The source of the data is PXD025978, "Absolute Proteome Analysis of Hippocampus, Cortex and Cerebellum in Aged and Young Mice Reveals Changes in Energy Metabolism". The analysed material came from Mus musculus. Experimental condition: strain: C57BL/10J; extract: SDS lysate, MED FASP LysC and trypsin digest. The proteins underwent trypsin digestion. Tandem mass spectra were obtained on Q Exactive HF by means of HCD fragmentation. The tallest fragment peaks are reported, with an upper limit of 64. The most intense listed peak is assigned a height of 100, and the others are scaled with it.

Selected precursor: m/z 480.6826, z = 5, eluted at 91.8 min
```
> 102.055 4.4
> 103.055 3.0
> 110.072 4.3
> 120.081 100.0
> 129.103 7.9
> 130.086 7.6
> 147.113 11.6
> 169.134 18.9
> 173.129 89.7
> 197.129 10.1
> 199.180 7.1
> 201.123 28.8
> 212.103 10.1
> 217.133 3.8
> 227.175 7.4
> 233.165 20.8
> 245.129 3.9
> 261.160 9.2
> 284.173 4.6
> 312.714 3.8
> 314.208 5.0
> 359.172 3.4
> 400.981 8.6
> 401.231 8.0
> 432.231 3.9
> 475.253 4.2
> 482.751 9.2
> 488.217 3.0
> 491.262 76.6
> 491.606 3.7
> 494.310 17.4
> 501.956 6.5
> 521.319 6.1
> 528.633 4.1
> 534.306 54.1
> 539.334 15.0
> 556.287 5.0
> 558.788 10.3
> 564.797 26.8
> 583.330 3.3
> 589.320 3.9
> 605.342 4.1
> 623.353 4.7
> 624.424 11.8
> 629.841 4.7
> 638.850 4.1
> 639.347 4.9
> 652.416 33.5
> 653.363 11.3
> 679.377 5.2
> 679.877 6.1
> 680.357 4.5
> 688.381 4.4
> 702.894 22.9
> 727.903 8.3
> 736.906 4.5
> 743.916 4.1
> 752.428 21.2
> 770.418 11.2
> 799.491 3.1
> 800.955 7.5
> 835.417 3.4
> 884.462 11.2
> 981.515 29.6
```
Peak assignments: 147.113 [y1]; 653.363 [y10(2+)]; 702.894 [y11(2+)]; 752.428 [y12(2+)]; 501.956 [y12(3+)]; 800.955 [y13(2+)]; 534.306 [y13(3+)]; 583.330 [y14(3+)]; 539.334 [b5]; 652.416 [b6]; 799.491 [b7]; 129.103 [y1-H2O]; 130.086 [y1-NH3]; 743.916 [y12-NH3(2+)]; 521.319 [b5-H2O]; 624.424 [a6]; 120.081 [Imm-F]
Proposed sequence: ALRPTIFPVVPRLLNRMYDK
Probability: 90%
Also possible: nothing close
Explained intensity: 38%; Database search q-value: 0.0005; Taxon: Mus musculus; Neutral mass: 2398.377 Da
Probable second peptide in the scan: SLIFPNFEPLHK/3 at m/z 481.27, with 201.123 [b2]; 284.173 [y2]; 314.208 [b3]; 494.310 [y4]; 623.353 [y5]; 770.418 [y6]; 884.462 [y7]; 981.515 [y8]